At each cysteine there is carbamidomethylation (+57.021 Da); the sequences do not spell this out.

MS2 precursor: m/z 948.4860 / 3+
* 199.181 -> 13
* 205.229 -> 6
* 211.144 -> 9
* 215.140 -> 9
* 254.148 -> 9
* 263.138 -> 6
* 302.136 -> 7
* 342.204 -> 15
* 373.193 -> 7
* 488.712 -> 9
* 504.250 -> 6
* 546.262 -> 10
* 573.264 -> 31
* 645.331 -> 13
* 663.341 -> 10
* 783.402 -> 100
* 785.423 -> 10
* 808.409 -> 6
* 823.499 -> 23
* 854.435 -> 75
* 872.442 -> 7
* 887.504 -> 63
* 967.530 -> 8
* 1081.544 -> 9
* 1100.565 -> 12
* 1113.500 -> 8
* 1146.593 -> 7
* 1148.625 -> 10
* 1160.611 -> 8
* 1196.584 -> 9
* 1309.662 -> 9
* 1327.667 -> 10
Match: SDFVTLPFQGTEVLLDNIAPLPGEDR
ID confidence: fairly confident, 90%
Formula: C128H199N31O42
Calculated mass: 2842.4389 Da
Precursor error: -1.0 ppm
Cleavages seen: 8 of 25
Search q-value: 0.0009
Protein: A kinase (PRKA) anchor protein 1b isoform X1 (akap1b, A0AC58HB09)
Residues: 749-774
Organism: Danio rerio
Stretches of unproven order: S1-L6, P7-L14, P20-L21, P22-R26
Identified fragments:
* 199.181 -> 13 "?"
* 205.229 -> 6 "?"
* 211.144 -> 9 "int. LP"
* 215.140 -> 9 "int. TL"
* 254.148 -> 9 "?"
* 263.138 -> 6 "?"
* 302.136 -> 7 "?"
* 342.204 -> 15 "int. EVL"
* 373.193 -> 7 "?"
* 488.712 -> 9 "?"
* 504.250 -> 6 "?"
* 546.262 -> 10 "?"
* 573.264 -> 31 "y5+"
* 645.331 -> 13 "b6-H2O+"
* 663.341 -> 10 "b6+"
* 783.402 -> 100 "y7+"
* 785.423 -> 10 "?"
* 808.409 -> 6 "?"
* 823.499 -> 23 "?"
* 854.435 -> 75 "y8+"
* 872.442 -> 7 "?"
* 887.504 -> 63 "?"
* 967.530 -> 8 "y9+"
* 1081.544 -> 9 "y10+"
* 1100.565 -> 12 "?"
* 1113.500 -> 8 "?"
* 1146.593 -> 7 "?"
* 1148.625 -> 10 "?"
* 1160.611 -> 8 "?"
* 1196.584 -> 9 "y11+"
* 1309.662 -> 9 "y12+"
* 1327.667 -> 10 "?"

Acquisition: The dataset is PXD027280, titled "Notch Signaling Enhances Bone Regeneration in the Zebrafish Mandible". Material from Danio rerio was analysed. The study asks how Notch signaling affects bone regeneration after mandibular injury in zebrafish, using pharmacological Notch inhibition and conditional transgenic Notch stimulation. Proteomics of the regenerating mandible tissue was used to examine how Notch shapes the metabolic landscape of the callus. Recorded for this sample: material: regenerating mandible tissue. Protease: trypsin. Instrument: Q Exactive HF. These are deconvoluted peaks, so an ion of higher charge, the precursor included, can appear at its 1+ m/z.